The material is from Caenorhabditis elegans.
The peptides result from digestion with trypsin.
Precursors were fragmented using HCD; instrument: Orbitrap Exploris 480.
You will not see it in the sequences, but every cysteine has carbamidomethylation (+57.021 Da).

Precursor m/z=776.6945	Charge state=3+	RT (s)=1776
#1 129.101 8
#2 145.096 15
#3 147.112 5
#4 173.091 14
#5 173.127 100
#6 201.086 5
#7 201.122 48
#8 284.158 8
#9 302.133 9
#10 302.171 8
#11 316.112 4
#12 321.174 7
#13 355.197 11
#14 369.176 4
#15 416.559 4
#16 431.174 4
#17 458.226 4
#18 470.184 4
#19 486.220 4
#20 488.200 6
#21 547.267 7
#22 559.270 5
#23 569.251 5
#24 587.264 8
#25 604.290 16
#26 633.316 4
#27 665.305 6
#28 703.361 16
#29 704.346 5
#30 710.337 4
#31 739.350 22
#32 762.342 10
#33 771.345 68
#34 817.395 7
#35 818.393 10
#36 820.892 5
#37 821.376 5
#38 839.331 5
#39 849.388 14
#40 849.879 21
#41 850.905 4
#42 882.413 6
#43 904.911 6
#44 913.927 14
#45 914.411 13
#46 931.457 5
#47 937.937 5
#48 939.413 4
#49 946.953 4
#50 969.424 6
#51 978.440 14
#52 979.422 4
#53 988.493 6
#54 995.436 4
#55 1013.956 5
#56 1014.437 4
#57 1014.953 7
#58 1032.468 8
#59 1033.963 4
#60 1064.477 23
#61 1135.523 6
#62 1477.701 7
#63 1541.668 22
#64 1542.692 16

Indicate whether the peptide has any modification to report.
Yes, the peptide is modified: oxidation on M13.

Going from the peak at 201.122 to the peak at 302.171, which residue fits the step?
A residue mass of 101.048, that of threonine (T), matches the observed gap of 101.049.

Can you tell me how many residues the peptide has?
Its length is 23 residues.

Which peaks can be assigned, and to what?
m/z 147.11: y1 +K
m/z 321.17: y3 +SS
m/z 547.27: y5 +PE
m/z 604.29: y6 +G
m/z 703.36: y7 +V
m/z 818.39: y8 +D
m/z 931.46: y9 +L
m/z 988.49: y10 +G
m/z 1135.52: y11 +M[Oxidation]
m/z 665.31: y13^2 +GH
m/z 1541.67: y15 +PD
m/z 771.35: y15^2
m/z 820.89: y16^2 +V
m/z 849.39: y17^2 +G
m/z 913.93: y18^2 +E
m/z 978.44: y19^2 +E
m/z 1013.96: y20^2 +A
m/z 1064.48: y21^2 +T
m/z 201.12: b2 +TV
m/z 302.17: b3 +T
m/z 129.10: y1-18
m/z 587.26: y6-17
m/z 559.27: y11-18^2
m/z 739.35: y15-64^2
m/z 762.34: y15-18^2
m/z 817.40: y17-64^2
m/z 904.91: y18-18^2
m/z 969.42: y19-18^2
m/z 1032.47: y21-64^2
m/z 284.16: b3-18
m/z 355.20: b4-18
m/z 882.41: b18-18^2
m/z 995.44: b20-18^2
m/z 173.13: a2
m/z 145.10: internal TA-28
m/z 173.09: internal TA
m/z 201.09: internal AE
m/z 302.13: internal TAE
m/z 316.11: internal EEG
m/z 369.18: internal GVPD
m/z 431.17: internal TAEE

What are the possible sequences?
TVTAEEGVPDGHM[Oxidation]GLDVGPESSK
Match confidence: very strong